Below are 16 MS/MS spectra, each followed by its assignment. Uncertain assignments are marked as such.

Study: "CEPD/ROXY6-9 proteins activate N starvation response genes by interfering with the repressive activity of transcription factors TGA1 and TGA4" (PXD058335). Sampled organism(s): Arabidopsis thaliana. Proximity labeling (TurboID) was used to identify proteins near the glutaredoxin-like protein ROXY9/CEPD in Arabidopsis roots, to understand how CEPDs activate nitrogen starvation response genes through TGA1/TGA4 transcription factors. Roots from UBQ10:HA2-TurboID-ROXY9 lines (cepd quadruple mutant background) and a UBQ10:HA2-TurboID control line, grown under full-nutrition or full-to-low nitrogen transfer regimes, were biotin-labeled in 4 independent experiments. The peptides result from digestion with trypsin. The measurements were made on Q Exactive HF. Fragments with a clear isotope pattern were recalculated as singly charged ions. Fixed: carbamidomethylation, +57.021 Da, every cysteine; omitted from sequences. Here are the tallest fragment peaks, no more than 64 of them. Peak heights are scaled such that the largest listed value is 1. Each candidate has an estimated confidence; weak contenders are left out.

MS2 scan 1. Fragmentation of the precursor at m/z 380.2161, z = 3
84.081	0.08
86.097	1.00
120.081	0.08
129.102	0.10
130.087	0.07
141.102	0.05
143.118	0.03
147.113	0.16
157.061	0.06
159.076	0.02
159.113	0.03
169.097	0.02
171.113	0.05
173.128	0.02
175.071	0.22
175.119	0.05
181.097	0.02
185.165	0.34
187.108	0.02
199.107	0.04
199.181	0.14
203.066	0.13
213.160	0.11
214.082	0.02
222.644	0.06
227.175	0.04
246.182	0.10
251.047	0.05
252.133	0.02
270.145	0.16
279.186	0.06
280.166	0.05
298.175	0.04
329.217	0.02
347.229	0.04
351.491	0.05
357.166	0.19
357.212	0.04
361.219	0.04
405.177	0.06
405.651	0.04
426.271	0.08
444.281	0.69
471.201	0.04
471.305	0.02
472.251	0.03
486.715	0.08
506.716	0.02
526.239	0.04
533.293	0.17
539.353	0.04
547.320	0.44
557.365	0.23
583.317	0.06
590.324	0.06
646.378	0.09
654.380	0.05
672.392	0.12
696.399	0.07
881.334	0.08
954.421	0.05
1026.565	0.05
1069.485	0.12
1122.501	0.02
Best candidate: no reliable match
Observed mass: 1137.626 Da

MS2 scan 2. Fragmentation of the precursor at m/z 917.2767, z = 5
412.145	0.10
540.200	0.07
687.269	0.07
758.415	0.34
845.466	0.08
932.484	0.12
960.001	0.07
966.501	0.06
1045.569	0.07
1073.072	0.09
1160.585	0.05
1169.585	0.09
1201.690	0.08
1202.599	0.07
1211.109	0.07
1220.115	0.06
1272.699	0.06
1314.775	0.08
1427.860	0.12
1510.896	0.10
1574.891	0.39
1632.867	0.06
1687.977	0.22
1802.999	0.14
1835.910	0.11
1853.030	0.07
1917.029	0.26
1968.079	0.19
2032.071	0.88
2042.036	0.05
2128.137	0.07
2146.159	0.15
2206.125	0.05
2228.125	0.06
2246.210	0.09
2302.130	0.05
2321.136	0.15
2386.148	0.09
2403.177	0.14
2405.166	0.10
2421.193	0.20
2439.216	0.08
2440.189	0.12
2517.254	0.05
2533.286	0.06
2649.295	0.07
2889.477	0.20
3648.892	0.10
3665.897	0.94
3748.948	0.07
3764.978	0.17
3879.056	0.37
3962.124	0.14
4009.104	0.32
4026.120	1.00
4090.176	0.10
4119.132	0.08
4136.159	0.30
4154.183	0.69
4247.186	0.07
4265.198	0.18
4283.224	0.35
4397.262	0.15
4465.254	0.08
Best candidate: not identified
Observed mass: 4581.347 Da

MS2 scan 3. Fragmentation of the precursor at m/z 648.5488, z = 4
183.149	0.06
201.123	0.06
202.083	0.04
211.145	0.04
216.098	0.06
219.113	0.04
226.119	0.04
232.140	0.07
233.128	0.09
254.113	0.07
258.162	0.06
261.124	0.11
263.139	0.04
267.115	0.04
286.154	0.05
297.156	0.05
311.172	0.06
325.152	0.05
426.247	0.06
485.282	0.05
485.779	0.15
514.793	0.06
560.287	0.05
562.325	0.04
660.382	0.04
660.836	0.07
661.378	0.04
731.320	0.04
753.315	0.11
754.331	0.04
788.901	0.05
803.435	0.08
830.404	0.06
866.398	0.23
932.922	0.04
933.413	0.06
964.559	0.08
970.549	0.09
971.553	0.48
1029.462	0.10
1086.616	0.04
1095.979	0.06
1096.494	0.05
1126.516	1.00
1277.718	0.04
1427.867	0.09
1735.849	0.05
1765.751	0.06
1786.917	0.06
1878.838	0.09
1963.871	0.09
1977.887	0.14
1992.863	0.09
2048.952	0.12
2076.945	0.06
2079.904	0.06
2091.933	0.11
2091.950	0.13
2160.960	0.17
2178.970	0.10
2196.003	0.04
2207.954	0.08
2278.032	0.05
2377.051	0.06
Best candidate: no confident match
Observed mass: 2590.166 Da

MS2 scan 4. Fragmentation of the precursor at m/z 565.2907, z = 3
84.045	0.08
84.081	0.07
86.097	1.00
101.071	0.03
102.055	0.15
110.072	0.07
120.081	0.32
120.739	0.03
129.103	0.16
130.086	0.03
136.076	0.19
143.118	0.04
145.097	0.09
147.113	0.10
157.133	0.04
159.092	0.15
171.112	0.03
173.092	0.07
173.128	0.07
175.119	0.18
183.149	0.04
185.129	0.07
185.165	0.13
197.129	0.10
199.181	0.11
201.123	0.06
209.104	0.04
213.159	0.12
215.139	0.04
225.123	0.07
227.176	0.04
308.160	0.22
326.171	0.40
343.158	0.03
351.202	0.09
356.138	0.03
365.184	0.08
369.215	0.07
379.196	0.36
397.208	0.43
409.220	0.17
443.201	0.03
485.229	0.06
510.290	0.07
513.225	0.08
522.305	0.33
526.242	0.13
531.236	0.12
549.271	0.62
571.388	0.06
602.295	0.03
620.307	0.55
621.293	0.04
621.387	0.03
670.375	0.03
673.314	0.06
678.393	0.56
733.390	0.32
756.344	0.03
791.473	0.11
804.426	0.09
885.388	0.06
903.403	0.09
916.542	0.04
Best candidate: AHM(+15.99)GIFTELGVLYAR
Reliability: fairly confident
Mods: oxidation on M3; Matched intensity: 40%; Observed mass: 1692.850 Da
Annotation: 84.045 imm. E-H2O | 86.097 imm. L/I | 102.055 imm. E | 110.072 imm. H | 120.081 imm. F | 136.076 imm. Y | 175.119 y1 | 209.104 b2 | 356.138 b3 | 409.220 y3 | 443.201 b8-H2O++ | 522.305 y4 | 526.242 b5 | 673.314 b6 | 678.393 y6 | 756.344 b7-H2O | 791.473 y7 | 885.388 b8-H2O | 903.403 b8

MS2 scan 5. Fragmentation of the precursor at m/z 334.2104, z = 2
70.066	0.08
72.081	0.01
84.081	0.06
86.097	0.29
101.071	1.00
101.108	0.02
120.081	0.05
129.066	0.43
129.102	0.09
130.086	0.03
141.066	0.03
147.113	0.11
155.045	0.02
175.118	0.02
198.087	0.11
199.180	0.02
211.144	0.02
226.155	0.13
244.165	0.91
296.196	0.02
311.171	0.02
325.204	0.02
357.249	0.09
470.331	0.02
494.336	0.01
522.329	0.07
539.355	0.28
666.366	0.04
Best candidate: GVGPIPK
Reliability: tentative
Observed mass: 666.406 Da
Annotation: 70.066 imm. P | 72.081 imm. V | 84.081 imm. K-NH3 | 86.097 imm. L/I | 101.108 imm. K | 129.102 a2 | 130.086 y1-NH3 | 147.113 y1 | 211.144 internal PI | 226.155 y2-H2O | 244.165 y2 | 311.171 b4 | 325.204 p-H2O++ | 357.249 y3

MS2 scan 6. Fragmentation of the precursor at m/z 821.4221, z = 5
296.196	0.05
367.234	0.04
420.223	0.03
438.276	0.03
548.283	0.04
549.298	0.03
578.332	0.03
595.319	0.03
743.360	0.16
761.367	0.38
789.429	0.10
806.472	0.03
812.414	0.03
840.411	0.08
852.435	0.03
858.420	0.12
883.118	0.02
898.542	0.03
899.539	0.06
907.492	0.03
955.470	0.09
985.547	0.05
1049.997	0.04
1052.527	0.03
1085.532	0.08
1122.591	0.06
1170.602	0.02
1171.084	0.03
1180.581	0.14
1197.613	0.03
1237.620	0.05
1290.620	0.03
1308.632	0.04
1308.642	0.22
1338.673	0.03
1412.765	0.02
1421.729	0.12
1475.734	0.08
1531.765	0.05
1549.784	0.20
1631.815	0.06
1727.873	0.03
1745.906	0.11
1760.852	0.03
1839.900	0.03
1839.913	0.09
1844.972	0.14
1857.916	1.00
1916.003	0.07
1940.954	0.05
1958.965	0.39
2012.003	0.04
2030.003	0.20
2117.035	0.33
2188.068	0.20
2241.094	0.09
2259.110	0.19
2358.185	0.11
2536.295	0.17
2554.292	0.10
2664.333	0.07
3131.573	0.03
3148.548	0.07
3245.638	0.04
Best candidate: no reliable match
Observed mass: 4102.074 Da

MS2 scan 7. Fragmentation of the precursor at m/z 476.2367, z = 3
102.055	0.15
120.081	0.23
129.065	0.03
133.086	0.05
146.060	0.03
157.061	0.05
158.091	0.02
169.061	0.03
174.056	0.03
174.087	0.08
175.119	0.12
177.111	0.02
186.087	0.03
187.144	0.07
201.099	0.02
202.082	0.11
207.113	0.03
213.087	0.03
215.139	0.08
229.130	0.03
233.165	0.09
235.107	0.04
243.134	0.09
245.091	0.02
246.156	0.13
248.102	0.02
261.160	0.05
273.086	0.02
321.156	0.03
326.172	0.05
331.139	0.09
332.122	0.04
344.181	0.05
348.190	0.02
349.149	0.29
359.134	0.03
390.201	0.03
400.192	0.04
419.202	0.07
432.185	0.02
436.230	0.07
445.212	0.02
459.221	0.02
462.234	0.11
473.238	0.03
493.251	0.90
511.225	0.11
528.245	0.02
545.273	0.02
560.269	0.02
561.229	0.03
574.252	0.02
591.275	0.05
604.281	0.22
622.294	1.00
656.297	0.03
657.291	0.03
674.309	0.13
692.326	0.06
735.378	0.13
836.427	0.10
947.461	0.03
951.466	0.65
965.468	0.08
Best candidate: TELSQKEMAYAR
Reliability: tentative
Observed mass: 1425.688 Da
Annotation: 102.055 imm. E | 158.091 y1-NH3 | 175.119 y1 | 213.087 b2-H2O | 229.130 y2-NH3 | 246.156 y2 | 326.172 b3-H2O | 344.181 b3 | 400.192 b7-NH3++ | 591.275 b10++

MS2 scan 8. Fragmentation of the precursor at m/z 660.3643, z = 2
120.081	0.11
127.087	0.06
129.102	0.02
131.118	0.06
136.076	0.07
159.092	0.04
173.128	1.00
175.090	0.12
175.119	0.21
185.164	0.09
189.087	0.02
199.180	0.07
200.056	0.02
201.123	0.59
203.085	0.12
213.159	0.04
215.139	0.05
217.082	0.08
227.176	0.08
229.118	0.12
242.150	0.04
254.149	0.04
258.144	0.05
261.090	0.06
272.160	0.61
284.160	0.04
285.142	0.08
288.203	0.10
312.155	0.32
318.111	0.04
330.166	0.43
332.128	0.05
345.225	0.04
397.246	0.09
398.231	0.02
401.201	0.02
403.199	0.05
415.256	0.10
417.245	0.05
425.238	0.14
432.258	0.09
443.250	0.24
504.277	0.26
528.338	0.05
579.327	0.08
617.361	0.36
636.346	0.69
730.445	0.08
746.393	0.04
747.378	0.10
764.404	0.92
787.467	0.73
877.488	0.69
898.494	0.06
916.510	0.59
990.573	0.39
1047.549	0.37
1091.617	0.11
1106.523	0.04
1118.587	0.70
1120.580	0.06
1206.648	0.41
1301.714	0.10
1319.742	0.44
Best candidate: ILESLSYPELR
Reliability: fairly confident
Mods: none; Matched intensity: 31%; Observed mass: 1318.714 Da
Annotation: 136.076 imm. Y | 175.119 y1 | 199.180 a2 | 227.176 b2 | 288.203 y2 | 312.155 internal LES-H2O | 330.166 internal LES | 415.256 a4 | 417.245 y3 | 425.238 b4-H2O | 443.250 b4 | 746.393 y6-H2O | 747.378 y6-NH3 | 764.404 y6 | 877.488 y7 | 1206.648 y10

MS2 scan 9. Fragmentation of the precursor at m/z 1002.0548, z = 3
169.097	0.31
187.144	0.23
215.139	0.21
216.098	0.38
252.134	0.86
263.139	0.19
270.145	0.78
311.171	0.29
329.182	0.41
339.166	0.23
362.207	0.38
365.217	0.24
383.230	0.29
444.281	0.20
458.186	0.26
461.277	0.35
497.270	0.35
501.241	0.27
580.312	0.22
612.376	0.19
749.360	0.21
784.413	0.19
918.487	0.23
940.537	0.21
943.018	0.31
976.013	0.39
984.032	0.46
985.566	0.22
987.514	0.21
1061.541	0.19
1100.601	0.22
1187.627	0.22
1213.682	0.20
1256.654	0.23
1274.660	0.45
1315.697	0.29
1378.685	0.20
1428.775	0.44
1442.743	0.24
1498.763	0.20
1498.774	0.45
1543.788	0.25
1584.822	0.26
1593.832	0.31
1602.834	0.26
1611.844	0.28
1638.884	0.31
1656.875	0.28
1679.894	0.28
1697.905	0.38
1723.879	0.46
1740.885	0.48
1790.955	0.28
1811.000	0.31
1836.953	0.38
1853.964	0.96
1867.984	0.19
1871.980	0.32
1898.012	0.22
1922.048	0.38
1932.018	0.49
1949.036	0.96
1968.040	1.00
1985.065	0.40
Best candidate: no peptide assigned
Observed mass: 3003.143 Da

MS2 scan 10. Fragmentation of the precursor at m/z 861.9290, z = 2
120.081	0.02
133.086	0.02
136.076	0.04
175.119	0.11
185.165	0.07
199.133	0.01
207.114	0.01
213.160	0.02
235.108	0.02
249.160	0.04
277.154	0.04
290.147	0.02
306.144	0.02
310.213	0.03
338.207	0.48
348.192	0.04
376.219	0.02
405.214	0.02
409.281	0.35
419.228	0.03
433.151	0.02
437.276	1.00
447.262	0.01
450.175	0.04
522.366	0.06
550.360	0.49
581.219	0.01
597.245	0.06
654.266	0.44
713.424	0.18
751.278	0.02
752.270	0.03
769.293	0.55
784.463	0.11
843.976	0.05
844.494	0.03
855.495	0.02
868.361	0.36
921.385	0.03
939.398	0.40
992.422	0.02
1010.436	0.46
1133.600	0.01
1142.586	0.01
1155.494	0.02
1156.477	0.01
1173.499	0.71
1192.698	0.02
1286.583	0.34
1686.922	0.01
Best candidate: not identified
Observed mass: 1721.843 Da

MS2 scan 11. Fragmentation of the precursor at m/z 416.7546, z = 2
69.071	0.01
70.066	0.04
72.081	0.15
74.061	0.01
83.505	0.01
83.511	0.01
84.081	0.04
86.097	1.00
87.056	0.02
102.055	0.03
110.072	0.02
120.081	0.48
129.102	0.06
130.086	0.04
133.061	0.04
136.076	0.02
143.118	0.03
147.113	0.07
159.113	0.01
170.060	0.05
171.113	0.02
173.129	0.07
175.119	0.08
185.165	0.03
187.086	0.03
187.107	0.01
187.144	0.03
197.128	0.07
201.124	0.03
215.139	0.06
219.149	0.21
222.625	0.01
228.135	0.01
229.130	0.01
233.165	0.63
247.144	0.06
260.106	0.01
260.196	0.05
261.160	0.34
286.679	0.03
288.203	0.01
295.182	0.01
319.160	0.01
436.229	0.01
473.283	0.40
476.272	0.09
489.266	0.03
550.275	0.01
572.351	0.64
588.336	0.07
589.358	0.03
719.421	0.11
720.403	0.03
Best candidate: IFVGGLAR
Reliability: tentative
Observed mass: 831.495 Da
Annotation: 72.081 imm. V | 86.097 imm. L/I | 120.081 imm. F | 143.118 internal GL-CO | 171.113 internal GL | 175.119 y1 | 219.149 internal FV-CO | 228.135 internal GGL | 229.130 y2-NH3 | 233.165 a2 | 247.144 internal FV | 261.160 b2 | 286.679 y6++ | 473.283 y5 | 572.351 y6 | 719.421 y7

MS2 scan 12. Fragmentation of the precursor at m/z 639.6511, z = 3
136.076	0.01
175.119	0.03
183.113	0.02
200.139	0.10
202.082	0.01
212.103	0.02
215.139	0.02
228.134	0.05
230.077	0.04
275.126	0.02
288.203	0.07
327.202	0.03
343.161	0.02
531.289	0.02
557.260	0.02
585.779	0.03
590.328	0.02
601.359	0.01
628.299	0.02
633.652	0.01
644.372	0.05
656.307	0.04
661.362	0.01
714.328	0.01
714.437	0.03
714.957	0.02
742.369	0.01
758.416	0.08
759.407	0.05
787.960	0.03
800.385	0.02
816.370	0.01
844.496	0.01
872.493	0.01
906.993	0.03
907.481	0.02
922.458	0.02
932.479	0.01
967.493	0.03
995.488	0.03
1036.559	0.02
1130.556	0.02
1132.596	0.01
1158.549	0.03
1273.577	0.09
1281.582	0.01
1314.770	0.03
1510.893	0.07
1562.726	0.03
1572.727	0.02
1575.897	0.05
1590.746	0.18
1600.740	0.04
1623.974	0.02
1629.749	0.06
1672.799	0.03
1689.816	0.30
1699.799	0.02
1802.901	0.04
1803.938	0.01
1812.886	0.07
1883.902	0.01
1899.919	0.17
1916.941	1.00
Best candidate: no peptide assigned
Observed mass: 1915.931 Da

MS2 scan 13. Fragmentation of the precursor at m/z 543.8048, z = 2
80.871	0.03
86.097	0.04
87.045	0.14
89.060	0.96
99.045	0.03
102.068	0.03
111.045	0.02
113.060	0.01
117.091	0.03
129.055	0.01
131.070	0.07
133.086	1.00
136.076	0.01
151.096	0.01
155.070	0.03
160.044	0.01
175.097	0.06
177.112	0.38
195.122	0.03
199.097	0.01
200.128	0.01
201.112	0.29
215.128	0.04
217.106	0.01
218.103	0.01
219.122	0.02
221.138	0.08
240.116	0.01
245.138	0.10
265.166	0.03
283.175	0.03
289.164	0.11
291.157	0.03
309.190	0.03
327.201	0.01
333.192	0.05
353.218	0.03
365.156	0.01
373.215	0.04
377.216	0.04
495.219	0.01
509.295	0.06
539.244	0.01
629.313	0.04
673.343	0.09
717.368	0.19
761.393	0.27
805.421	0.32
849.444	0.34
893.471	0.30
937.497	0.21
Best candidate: no confident match
Observed mass: 1085.595 Da

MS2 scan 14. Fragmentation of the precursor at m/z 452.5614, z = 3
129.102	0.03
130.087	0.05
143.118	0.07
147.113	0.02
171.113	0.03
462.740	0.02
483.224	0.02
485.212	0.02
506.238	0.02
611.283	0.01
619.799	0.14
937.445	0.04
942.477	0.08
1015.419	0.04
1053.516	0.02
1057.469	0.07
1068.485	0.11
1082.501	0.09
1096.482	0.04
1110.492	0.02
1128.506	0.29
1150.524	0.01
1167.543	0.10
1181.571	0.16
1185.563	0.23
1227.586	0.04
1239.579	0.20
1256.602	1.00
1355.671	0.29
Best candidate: no peptide assigned
Observed mass: 1354.662 Da

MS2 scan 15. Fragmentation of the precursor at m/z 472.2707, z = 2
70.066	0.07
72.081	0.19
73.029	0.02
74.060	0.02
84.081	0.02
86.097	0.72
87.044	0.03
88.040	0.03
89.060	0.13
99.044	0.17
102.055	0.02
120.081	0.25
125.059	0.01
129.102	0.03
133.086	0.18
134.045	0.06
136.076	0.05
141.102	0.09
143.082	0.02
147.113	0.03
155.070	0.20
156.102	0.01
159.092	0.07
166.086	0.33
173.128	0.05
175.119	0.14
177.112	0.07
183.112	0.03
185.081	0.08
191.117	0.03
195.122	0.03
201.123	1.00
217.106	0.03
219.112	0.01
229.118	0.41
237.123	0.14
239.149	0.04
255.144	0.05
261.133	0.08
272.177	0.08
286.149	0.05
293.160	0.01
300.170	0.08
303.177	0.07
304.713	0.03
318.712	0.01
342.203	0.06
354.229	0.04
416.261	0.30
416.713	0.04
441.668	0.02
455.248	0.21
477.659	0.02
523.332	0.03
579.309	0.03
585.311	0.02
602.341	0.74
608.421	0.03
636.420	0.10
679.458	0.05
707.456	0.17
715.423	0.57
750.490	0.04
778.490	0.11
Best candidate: DIIWLQR
Reliability: fairly confident
Mods: none; Matched intensity: 55%; Observed mass: 942.527 Da
Annotation: 86.097 imm. L/I | 88.040 a1 | 159.092 imm. W | 175.119 y1 | 201.123 a2 | 229.118 b2 | 272.177 internal IW-CO | 286.149 y2-NH3 | 293.160 y4-NH3++ | 300.170 internal IW | 303.177 y2 | 342.203 b3 | 416.261 y3 | 585.311 y4-NH3 | 602.341 y4 | 715.423 y5

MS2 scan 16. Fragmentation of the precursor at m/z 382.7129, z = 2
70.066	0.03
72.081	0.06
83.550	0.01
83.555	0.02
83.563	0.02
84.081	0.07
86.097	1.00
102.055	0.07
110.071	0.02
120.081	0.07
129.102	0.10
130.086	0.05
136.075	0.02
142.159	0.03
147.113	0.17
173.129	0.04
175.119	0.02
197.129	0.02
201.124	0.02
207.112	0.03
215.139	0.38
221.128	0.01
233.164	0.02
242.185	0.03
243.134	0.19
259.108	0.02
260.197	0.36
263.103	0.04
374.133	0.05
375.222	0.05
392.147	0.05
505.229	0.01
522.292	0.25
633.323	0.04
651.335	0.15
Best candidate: no confident match
Observed mass: 763.411 Da